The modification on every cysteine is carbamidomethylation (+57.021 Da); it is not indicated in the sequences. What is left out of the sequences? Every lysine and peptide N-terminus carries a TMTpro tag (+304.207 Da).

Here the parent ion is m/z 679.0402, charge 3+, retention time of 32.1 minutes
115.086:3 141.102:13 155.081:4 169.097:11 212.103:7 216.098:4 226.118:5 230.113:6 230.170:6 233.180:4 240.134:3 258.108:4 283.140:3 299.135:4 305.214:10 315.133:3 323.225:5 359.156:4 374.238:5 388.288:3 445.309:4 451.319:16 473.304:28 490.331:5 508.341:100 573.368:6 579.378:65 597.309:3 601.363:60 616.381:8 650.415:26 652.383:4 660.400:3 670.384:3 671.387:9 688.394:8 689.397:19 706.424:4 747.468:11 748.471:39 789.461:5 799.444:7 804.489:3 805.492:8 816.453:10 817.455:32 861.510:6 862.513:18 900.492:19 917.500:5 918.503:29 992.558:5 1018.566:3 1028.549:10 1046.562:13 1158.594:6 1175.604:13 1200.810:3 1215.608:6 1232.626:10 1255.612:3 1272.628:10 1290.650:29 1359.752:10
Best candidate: PAQSQTQEGGPAAGK
Chance of being right: 0.99
Close rivals: -
Elemental formula: C74[13C]14H145N21[15N]4O29 | Theoretical neutral mass: 2034.0991 Da | Backbone bonds with an ion: 12 of 14
Assignments:
* 508.34 = y2
* 579.38 = y3
* 601.36 = b3
* 473.30 = b2
* 650.42 = y4
* 451.32 = y1
* 141.10 = int(PA-CO)
* 169.10 = int(PA)
* 747.47 = y5
* 305.21 = intact tag
* 816.45 = b5
* 688.39 = b4
* 212.10 = int(GGP)
* 573.37 = a3
* 230.11 = int(QT)
* 861.51 = y7
* 374.24 = y5(2+)
* 490.33 = y2-H2O
* 917.50 = b6
* 226.12 = int(GPA)
* 155.08 = int(GP)
* 258.11 = int(QE)
* 445.31 = a2
* 359.16 = int(TQE)
* 216.10 = int(QS)
* 240.13 = int(PAA)
* 283.14 = int(GGPA)
* 660.40 = a4
* 804.49 = y6
* 670.38 = b4-H2O

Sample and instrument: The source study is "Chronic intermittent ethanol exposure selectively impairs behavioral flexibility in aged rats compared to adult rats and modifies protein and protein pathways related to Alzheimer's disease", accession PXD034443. Species sampled: Rattus norvegicus. Conditions of this sample: material: hippocampus; time: aged (70 weeks old at start); tmt mix: ethanol gavage and water gavage rats; fraction: 23. The enzyme used for digestion was trypsin. The data come from Q Exactive HF.